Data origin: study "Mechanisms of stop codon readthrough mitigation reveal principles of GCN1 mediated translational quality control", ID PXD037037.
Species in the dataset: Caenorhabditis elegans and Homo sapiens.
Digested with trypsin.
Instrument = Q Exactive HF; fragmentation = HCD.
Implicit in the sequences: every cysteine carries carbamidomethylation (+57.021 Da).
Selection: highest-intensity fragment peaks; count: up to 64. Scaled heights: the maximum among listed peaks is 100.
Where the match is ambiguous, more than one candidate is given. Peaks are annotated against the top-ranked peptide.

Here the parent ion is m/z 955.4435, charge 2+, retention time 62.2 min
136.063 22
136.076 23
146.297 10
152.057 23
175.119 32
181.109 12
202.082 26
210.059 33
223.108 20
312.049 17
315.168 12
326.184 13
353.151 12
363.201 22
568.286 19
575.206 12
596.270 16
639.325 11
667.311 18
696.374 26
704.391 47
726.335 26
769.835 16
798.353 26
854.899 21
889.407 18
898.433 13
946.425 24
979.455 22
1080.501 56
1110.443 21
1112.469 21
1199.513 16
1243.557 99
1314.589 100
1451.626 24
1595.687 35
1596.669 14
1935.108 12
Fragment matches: 136.076 (immonium Y), 175.119 (y1), 202.082 (b2), 315.168 (b3), 363.201 (y3), 568.286 (a6), 596.270 (b6), 667.311 (b7), 704.391 (y6), 726.335 (y12^2+), 769.835 (y13^2+), 798.353 (y14^2+), 854.899 (y15^2+), 889.407 (y16-H2O^2+), 898.433 (y16^2+), 946.425 (prec-H2O^2+), 979.455 (y8), 1080.501 (y9), 1243.557 (y10), 1314.589 (y11), 1595.687 (y14)
Hits:
* NSIGSHAYTCDEVITSR (prob. 99%)
Mass error: +4.6 ppm
Explained intensity: 68%
Backbone bonds with an ion: 12 of 16
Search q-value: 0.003
Organism: Caenorhabditis elegans
Observed mass: 1908.872 Da